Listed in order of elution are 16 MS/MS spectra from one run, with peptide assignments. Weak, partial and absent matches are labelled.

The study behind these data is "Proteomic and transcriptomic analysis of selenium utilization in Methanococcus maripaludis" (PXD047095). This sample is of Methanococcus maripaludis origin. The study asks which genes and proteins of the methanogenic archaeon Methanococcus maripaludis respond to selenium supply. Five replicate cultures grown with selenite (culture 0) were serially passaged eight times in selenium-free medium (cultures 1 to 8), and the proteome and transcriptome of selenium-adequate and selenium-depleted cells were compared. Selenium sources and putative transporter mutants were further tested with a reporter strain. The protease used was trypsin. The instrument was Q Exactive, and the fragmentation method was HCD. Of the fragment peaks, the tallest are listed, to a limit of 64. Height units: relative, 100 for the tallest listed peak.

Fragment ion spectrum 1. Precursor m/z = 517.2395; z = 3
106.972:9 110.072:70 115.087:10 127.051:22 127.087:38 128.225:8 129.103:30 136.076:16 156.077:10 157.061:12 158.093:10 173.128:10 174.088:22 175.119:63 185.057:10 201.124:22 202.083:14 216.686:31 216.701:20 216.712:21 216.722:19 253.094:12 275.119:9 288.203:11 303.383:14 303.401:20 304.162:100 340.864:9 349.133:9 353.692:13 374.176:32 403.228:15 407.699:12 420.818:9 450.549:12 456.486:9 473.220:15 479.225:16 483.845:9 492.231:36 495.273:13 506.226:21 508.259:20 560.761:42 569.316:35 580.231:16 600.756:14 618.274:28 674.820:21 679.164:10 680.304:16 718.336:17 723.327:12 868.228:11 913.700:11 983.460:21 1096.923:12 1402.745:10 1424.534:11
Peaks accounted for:
- y2, 304.162
- imm. H, 110.072
- y1, 175.119
- y9²⁺, 560.761
- y8²⁺, 492.231
- y10²⁺, 618.274
- a2, 174.088
- y8, 983.460
- y11²⁺, 674.820
- y12²⁺, 718.336
- y12³⁺, 479.225
- b2, 202.083
- y1-NH3, 158.093
- b2-NH3, 185.057
Peptide call: NSLDHGIEH[Carbamidomethyl]ADER (confidence 50%); or NSLDHGIE[Carbamidomethyl]HADER (confidence 20%); or NSLDHGIEHAD[Carbamidomethyl]ER (confidence 5%); or another sequence or form (confidence 25%)

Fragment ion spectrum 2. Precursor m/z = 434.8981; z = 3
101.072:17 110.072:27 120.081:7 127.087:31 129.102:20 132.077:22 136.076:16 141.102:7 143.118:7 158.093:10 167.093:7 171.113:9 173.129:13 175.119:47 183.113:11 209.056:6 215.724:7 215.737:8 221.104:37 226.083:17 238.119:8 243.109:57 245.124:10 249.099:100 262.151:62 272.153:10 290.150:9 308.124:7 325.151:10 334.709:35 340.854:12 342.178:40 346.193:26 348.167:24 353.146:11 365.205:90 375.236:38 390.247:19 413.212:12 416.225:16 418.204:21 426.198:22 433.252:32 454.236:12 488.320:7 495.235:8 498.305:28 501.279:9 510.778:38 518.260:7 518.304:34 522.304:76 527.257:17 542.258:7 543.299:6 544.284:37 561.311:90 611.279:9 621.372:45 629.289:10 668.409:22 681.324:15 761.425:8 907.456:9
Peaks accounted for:
- y4, 561.311
- y2, 262.151
- b2, 243.109
- y1, 175.119
- b3, 342.178
- y4-NH3, 544.284
- y3, 433.252
- b2-NH3, 226.083
- imm. Q, 101.072
- y3-NH3, 416.225
- b4, 413.212
- b6, 629.289
- y2-NH3, 245.124
- y1-NH3, 158.093
- b3-NH3, 325.151
- y4-H2O²⁺, 272.153
- b6-H2O, 611.279
- y6, 761.425
- b5, 542.258
- y4-H2O, 543.299
Peptide call: NQVAESIQK[Carbamyl]SR (confidence 90%)
Mods: carbamylation on K9 | Formula: C52H91N19O20 | Precursor mass error: +2.8 ppm

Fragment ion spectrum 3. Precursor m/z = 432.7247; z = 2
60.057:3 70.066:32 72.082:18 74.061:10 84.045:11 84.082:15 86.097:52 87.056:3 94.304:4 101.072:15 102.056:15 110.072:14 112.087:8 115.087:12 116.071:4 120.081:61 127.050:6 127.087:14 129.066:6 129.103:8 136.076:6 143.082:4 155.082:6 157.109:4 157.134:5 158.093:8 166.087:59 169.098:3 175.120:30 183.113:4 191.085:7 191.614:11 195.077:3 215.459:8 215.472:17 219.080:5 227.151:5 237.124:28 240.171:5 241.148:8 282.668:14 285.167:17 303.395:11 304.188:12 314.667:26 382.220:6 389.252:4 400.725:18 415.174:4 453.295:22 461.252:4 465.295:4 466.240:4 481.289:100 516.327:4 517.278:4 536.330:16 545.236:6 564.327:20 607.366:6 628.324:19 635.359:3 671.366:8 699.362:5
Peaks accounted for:
- b5, 481.289
- imm. F, 120.081
- y1, 166.087
- imm. P, 70.066
- y2, 237.124
- b6²⁺, 314.667
- a5, 453.295
- b6-CH4SO, 564.327
- b6, 628.324
- imm. V, 72.082
- parent-CH4SO²⁺, 400.725
- b3, 285.167
- GA-CO internal, 101.072
- b4²⁺, 191.614
- a7, 671.366
- imm. R-NH3, 112.087
- b5²⁺, 241.148
- M[Oxidation]A-CO internal, 191.085
- b4, 382.220
- GA internal, 129.066
- b7, 699.362
- M[Oxidation]A internal, 219.080
- b7-CH4SO, 635.359
- AP internal, 169.098
Peptide call: RGAPVM[Oxidation]AF (confidence 95%)
Mods: oxidation on M6 | Formula: C38H61N11O10S | Precursor mass error: +2.9 ppm

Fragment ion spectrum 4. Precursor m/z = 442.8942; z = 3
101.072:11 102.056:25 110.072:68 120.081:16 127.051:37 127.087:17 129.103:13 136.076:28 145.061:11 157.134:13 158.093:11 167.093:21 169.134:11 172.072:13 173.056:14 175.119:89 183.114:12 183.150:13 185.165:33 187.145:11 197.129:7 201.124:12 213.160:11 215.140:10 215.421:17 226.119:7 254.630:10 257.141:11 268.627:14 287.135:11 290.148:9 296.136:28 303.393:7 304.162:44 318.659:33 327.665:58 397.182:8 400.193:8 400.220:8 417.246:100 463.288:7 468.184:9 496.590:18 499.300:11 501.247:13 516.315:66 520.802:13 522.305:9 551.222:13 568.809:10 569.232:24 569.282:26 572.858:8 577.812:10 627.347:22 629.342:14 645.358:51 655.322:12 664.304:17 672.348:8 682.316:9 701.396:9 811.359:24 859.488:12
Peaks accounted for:
- y3, 417.246
- y1, 175.119
- imm. H, 110.072
- y4, 516.315
- y5, 645.358
- y2, 304.162
- VL-CO internal, 185.165
- TH[Carbamidomethyl] internal, 296.136
- imm. E, 102.056
- b5, 569.232
- b7, 811.359
- y5-H2O, 627.347
- b6-H2O, 664.304
- b2, 173.056
- b5-H2O, 551.222
- y7, 859.488
- a2, 145.061
- VL internal, 213.160
- y2-NH3, 287.135
- TI-CO internal, 187.145
- y1-NH3, 158.093
- y9-H2O²⁺, 568.809
- y9²⁺, 577.812
- TI internal, 215.140
- b6, 682.316
- b4, 468.184
- b7-H2O²⁺, 397.182
- y3-NH3, 400.220
- TI-H2O internal, 197.129
Peptide call: GDTH[Carbamidomethyl]TIEVLER (confidence 70%); or another sequence or form (confidence 30%)

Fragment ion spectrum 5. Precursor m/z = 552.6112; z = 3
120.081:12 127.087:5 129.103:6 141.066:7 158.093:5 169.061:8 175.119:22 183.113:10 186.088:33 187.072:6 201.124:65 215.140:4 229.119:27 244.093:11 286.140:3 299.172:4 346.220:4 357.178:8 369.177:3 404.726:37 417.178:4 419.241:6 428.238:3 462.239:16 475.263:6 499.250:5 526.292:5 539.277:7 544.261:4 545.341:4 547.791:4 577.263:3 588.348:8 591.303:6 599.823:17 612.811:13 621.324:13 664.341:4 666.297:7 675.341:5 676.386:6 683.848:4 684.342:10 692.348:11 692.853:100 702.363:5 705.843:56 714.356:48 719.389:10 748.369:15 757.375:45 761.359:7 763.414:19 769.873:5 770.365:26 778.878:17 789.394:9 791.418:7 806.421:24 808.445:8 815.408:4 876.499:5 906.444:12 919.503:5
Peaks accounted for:
- a2, 201.124
- y11-NH3²⁺, 705.843
- y11²⁺, 714.356
- y6²⁺, 404.726
- b2, 229.119
- y12-NH3²⁺, 770.365
- y1, 175.119
- y12²⁺, 778.878
- y7²⁺, 462.239
- y9²⁺, 621.324
- y9-NH3²⁺, 612.811
- imm. F, 120.081
- y7-NH3, 906.444
- y5-NH3, 692.348
- EG-H2O internal, 169.061
- y6, 808.445
- y8-NH3²⁺, 539.277
- y6-NH3, 791.418
- y4-NH3, 591.303
- EG internal, 187.072
- y12-H2O²⁺, 769.873
- y1-NH3, 158.093
- y8²⁺, 547.791
- b3, 286.140
- y3-NH3, 428.238
Peptide call: VEGEFK[Carbamyl]DVTYNRR (confidence 85%); or another sequence or form (confidence 15%)
Mods: carbamylation on K6 | Formula: C71H110N22O24 | Precursor mass error: +3.3 ppm

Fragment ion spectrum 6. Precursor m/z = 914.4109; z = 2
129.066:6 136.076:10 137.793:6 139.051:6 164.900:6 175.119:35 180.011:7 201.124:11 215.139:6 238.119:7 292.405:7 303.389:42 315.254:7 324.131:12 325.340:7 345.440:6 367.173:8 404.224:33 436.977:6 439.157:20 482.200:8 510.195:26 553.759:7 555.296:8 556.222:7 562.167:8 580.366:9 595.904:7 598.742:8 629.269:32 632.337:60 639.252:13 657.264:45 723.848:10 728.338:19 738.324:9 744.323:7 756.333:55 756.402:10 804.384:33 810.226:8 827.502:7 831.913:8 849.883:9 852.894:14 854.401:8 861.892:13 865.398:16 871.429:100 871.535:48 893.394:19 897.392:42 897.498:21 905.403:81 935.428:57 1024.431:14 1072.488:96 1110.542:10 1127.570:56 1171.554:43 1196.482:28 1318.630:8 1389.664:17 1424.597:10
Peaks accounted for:
- y10, 1072.488
- parent-H2O²⁺, 905.403
- y6, 632.337
- y9, 935.428
- b6, 756.333
- b5, 657.264
- y11, 1171.554
- y1, 175.119
- y4, 404.224
- y8, 804.384
- a5, 629.269
- b10, 1196.482
- b4, 510.195
- b3, 439.157
- a6, 728.338
- b7, 893.394
- y13, 1389.664
- a7, 865.398
- b8, 1024.431
- b5-H2O, 639.252
- b2, 324.131
- b12, 1424.597
- y15²⁺, 849.883
- b6-H2O, 738.324
- a4, 482.200
- y12, 1318.630
- b10²⁺, 598.742
- GA internal, 129.066
Peptide call: EH[Carbamidomethyl]DAFVHMGDVEGATR (confidence 50%); or [Carbamidomethyl]-EHDAFVHMGDVEGATR (confidence 20%); or E[Carbamidomethyl]HDAFVHMGDVEGATR (confidence 5%); or another sequence or form (confidence 25%)

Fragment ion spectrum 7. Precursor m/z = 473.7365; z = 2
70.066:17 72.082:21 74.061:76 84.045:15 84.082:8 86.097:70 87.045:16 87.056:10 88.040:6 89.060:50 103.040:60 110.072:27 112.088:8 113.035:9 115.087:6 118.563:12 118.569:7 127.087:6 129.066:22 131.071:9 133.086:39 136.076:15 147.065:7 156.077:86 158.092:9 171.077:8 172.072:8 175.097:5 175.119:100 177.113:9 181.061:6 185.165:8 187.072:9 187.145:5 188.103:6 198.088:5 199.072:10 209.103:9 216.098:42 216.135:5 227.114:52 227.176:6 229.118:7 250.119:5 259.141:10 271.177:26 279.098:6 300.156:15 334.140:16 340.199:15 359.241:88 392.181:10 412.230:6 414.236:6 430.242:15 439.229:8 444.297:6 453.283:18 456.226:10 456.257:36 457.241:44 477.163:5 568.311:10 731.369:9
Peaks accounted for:
- y1, 156.077
- a1, 74.061
- imm. L/I, 86.097
- y2, 227.114
- b2, 216.098
- imm. H, 110.072
- y4, 453.283
- y3, 340.199
- imm. Y, 136.076
- b2-NH3, 199.072
- y5, 568.311
- imm. N, 87.056
- YDL internal, 392.181
- y6, 731.369
- y2-H2O, 209.103
- a2, 188.103
- imm. D, 88.040
- b2-H2O, 198.088
- b4-NH3, 477.163
Peptide call: TNYDLLAH (confidence 99%)
Mods: none | Formula: C42H63N11O14 | Precursor mass error: +3.0 ppm

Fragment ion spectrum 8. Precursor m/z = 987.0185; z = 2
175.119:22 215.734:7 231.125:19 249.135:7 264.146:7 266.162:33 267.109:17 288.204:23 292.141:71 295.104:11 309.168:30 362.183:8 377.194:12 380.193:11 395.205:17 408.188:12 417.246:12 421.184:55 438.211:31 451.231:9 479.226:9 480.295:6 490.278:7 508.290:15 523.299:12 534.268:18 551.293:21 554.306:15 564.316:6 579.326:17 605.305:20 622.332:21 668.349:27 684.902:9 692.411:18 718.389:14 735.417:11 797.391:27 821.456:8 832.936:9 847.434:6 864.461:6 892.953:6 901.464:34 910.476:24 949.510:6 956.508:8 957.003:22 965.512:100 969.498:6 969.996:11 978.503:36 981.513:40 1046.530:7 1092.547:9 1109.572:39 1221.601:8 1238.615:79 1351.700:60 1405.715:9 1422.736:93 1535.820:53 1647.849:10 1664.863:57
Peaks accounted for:
- y12, 1422.736
- y10, 1238.615
- b2-NH3, 292.141
- y11, 1351.700
- y14, 1664.863
- b3-NH3, 421.184
- y13, 1535.820
- y8, 981.513
- y9, 1109.572
- parent-NH3²⁺, 978.503
- y15²⁺, 901.464
- b3, 438.211
- b2, 309.168
- y6, 797.391
- y5, 668.349
- y7, 910.476
- y2, 288.204
- y1, 175.119
- b4, 551.293
- b5, 622.332
- b5-NH3, 605.305
- b4-NH3, 534.268
- HE internal, 267.109
- y4, 554.306
- b6-NH3, 718.389
- y3, 417.246
- a4, 523.299
- HEI internal, 380.193
- b6, 735.417
- y14-NH3, 1647.849
- HEIA internal, 451.231
- y14²⁺, 832.936
- y9-NH3, 1092.547
- y12-NH3, 1405.715
- HEI-H2O internal, 362.183
- b9-NH3, 1046.530
- b7-NH3, 847.434
- b7, 864.461
- y15-NH3²⁺, 892.953
Peptide call: [Carbamyl]-KHEIAIEQAIENHEIR (confidence 75%); or K[Carbamyl]HEIAIEQAIENHEIR (confidence 15%)

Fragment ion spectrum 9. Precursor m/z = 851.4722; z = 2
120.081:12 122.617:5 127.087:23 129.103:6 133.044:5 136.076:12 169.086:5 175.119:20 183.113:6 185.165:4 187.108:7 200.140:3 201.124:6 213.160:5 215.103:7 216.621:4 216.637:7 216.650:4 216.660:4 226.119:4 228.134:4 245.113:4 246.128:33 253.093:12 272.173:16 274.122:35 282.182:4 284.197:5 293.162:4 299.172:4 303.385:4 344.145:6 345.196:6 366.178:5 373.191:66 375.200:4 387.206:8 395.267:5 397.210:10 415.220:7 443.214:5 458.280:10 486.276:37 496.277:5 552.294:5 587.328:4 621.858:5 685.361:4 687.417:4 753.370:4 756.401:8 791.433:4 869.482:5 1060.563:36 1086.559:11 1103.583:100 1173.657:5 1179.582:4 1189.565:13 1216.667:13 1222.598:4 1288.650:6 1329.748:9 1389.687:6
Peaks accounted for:
- y10, 1103.583
- b3, 373.191
- b4, 486.276
- b2, 274.122
- a2, 246.128
- y1, 175.119
- y11, 1216.667
- y10-NH3, 1086.559
- a4, 458.280
- y12, 1329.748
- SV internal, 187.108
- VT internal, 201.124
- a3, 345.196
- VT-H2O internal, 183.113
- a1, 133.044
- IV internal, 213.160
- y10²⁺, 552.294
- IV-CO internal, 185.165
- y7, 791.433
- PQ internal, 226.119
- y5-H2O, 587.328
Peptide call: C[Carbamidomethyl]IVIIPQSSVTGK[Carbamyl]TR (confidence 35%); or another sequence or form (confidence 65%)

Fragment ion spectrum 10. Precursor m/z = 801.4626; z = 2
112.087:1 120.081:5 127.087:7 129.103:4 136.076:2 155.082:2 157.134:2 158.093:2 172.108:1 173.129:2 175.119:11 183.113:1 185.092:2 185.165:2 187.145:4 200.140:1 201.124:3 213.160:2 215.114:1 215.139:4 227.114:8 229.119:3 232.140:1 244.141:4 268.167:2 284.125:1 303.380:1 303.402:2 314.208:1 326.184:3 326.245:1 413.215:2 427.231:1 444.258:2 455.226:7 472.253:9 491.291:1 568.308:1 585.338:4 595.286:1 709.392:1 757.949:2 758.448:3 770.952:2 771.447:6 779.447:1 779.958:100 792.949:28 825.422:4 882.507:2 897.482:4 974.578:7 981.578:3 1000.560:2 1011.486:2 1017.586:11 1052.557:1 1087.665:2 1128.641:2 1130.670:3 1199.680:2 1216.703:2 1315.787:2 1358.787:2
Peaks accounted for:
- parent-NH3²⁺, 792.949
- y9, 1017.586
- y1, 175.119
- b4, 472.253
- b2-NH3, 227.114
- b4-NH3, 455.226
- imm. F, 120.081
- b2, 244.141
- b5, 585.338
- b9, 981.578
- y10, 1130.670
- b3-NH3, 326.184
- y13²⁺ isotope, 758.448
- b11, 1199.680
- b8, 882.507
- y12, 1358.787
- y9-NH3, 1000.560
- y13²⁺, 757.949
- y1-NH3, 158.093
- b10, 1128.641
- a4, 444.258
- b5-NH3, 568.308
- y2, 232.140
- y2-NH3, 215.114
- b9²⁺, 491.291
- imm. R-NH3, 112.087
Peptide call: SRVEIPTVVFAK[Carbamyl]GR (confidence 90%)
Mods: carbamylation on K12 | Formula: C71H120N22O20 | Precursor mass error: +3.6 ppm

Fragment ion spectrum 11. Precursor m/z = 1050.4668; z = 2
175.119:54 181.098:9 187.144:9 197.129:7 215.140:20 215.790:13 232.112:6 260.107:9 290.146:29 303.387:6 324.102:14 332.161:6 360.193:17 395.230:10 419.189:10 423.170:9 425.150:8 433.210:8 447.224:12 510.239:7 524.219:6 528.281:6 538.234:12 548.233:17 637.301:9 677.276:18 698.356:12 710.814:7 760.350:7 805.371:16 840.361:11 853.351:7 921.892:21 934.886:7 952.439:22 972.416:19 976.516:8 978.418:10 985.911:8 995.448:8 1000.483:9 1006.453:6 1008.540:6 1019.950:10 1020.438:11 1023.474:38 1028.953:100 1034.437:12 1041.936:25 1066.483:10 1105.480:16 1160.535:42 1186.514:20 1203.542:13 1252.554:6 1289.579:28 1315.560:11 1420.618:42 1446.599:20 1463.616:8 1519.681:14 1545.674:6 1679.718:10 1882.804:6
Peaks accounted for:
- y1, 175.119
- y2, 290.146
- b2, 215.140
- y11-NH3, 1446.599
- y9-NH3, 1186.514
- b3-H2O, 360.193
- b9, 1105.480
- y9, 1203.542
- b8, 1034.437
- b4, 538.234
- y10-NH3, 1315.560
- y7-NH3, 978.418
- y3, 419.189
- y8, 1066.483
- YC[Carbamidomethyl]V internal, 423.170
- b5, 637.301
- a2, 187.144
- y11, 1463.616
- TYC[Carbamidomethyl] internal, 425.150
- y7, 995.448
- a4, 510.239
- y13-NH3²⁺, 853.351
- y14-NH3²⁺, 934.886
- b2-H2O, 197.129
- b10, 1252.554
- a8, 1006.453
- y12-NH3, 1545.674
- TYC[Carbamidomethyl]V internal, 524.219
Peptide call: ITYC[Carbamidomethyl]VMEHAFKE[Carbamidomethyl]DEDR (confidence 30%); or ITYC[Carbamidomethyl]VMEHAFK[Carbamidomethyl]EDEDR (confidence 25%); or ITYC[Carbamidomethyl]VMEHAFKED[Carbamidomethyl]EDR (confidence 15%); or another sequence or form (confidence 30%)

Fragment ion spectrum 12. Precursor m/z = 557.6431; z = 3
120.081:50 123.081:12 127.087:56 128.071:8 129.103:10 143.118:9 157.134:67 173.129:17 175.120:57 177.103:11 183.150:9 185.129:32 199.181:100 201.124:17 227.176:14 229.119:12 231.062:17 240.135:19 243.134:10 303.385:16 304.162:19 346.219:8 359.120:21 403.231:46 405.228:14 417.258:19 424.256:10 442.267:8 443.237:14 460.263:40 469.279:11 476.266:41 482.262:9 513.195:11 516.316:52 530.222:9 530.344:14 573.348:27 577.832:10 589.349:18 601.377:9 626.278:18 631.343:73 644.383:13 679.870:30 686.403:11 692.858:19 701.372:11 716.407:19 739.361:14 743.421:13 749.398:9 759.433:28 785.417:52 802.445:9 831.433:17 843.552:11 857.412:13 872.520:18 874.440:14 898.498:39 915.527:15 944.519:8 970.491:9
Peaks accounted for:
- a2, 157.134
- y1, 175.120
- y3, 460.263
- b2, 185.129
- y4, 573.348
- y7, 874.440
- y3-NH3, 443.237
- y7-NH3, 857.412
- y5, 644.383
- b5-H2O, 424.256
- y8-NH3, 970.491
- y2, 346.219
- b5, 442.267
Peptide call: AIIGSLELDDALNK[Carbamyl]R (confidence 90%)
Mods: carbamylation on K14 | Formula: C71H123N21O25 | Precursor mass error: +4.5 ppm

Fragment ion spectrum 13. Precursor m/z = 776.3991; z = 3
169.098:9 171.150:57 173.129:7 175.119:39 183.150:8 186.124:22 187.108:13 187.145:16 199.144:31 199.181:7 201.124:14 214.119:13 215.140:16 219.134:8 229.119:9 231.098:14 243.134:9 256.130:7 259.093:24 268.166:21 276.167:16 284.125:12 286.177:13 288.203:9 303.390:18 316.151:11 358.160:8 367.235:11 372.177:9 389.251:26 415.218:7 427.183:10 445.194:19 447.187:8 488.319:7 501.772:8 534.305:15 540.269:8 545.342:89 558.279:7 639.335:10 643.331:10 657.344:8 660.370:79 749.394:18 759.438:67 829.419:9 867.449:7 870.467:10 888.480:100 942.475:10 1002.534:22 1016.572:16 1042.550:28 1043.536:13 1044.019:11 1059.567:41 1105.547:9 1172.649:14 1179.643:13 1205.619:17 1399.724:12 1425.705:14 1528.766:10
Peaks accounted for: nothing assigned
Peptide call: unidentified

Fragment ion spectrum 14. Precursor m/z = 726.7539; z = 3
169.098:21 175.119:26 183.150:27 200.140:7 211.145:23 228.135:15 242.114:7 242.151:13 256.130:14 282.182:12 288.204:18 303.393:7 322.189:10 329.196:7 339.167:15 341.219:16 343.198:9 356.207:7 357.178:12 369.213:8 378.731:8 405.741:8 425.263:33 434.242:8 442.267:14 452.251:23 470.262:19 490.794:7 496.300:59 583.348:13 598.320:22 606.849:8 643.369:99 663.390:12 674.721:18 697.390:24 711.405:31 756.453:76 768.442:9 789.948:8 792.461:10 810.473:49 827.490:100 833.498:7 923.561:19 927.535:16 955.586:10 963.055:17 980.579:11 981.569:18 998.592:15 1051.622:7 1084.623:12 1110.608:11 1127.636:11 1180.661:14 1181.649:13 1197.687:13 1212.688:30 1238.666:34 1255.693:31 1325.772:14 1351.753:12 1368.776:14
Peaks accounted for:
- y7, 827.490
- y5, 643.369
- y6, 756.453
- y4, 496.300
- b8, 810.473
- y11-NH3, 1238.666
- y3, 425.263
- b7, 711.405
- y11, 1255.693
- a2, 183.150
- y1, 175.119
- b5-H2O, 452.251
- b2, 211.145
- b9, 923.561
- b5, 470.262
- y8-NH3, 981.569
- y2, 288.204
- a4, 341.219
- y8, 998.592
- QV internal, 228.135
- b12, 1180.661
- y12, 1368.776
- a5, 442.267
- b6, 583.348
- y10-NH3, 1181.649
- IQ internal, 242.151
- b13, 1351.753
- b3, 282.182
- y9, 1127.636
- y9-NH3, 1110.608
- b10, 980.579
- y5²⁺, 322.189
- b8-H2O, 792.461
- TIQ internal, 343.198
- b15²⁺, 768.442
- b4, 369.213
- y6²⁺, 378.731
- y14-NH3²⁺, 789.948
- QV-CO internal, 200.140
- b11, 1051.622
Peptide call: PLASTIQVIGAEK[Carbamyl]ALFAHLR (confidence 40%); or LPASTIQVIGAEK[Carbamyl]ALFAHLR (confidence 35%); or another sequence or form (confidence 25%)

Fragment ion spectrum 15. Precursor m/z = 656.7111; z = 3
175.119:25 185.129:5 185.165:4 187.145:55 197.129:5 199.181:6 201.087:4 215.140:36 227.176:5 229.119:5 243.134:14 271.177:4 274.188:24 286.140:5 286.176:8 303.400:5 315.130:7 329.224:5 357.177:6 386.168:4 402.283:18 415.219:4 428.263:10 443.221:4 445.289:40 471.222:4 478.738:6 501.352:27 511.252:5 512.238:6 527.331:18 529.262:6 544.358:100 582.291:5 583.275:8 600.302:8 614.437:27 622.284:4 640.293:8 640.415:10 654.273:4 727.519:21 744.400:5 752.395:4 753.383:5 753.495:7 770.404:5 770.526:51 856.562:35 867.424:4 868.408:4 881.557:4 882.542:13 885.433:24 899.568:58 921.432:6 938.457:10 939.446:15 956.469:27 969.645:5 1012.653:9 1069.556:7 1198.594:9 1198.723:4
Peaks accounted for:
- y4, 544.358
- y7, 899.568
- a2, 187.145
- y6, 770.526
- y3, 445.289
- b2, 215.140
- b10, 956.469
- y1, 175.119
- b9, 885.433
- y2, 274.188
- y4-NH3, 527.331
- b10-NH3, 939.446
- IE internal, 243.134
- y7-NH3, 882.542
- y3-NH3, 428.263
- b10-H2O, 938.457
- y5-NH3, 640.415
- b12, 1198.594
- y8, 1012.653
- b6, 600.302
- b6-NH3, 583.275
- b7-NH3, 640.293
- b3, 286.176
- b11, 1069.556
- y6-NH3, 753.495
- AEN internal, 315.130
- AGLD internal, 357.177
- b5, 529.262
- b5-NH3, 512.238
- IL-CO internal, 199.181
- b8-NH3, 753.383
- GLD internal, 286.140
- b6-H2O, 582.291
- b8, 770.404
- IL internal, 227.176
- b5-H2O, 511.252
- y5²⁺, 329.224
- b2-H2O, 197.129
- LA internal, 185.129
- LD internal, 229.119
- b4, 415.219
- VK[Carbamyl] internal, 271.177
- y7-H2O, 881.557
- AENA internal, 386.168
- AE internal, 201.087
- y10, 1198.723
- b9-H2O, 867.424
- b8-H2O, 752.395
- b9-NH3, 868.408
Peptide call: TLAENAGLDAIEILVK[Carbamyl]VR (confidence 90%)
Mods: carbamylation on K16 | Formula: C86H150N24O28 | Precursor mass error: +3.2 ppm

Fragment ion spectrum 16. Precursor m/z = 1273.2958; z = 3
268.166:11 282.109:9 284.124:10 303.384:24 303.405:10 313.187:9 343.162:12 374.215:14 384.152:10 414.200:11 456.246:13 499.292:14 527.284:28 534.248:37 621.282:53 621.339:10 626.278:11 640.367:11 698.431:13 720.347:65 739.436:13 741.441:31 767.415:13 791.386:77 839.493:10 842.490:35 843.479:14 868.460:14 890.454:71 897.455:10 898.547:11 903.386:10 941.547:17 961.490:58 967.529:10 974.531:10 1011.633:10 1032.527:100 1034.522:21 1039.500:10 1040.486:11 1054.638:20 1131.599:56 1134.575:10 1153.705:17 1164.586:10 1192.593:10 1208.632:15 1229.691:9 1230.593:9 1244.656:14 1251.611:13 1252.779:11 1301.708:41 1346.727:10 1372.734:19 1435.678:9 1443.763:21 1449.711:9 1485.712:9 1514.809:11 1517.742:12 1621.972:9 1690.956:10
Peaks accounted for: nothing assigned
Peptide call: unassigned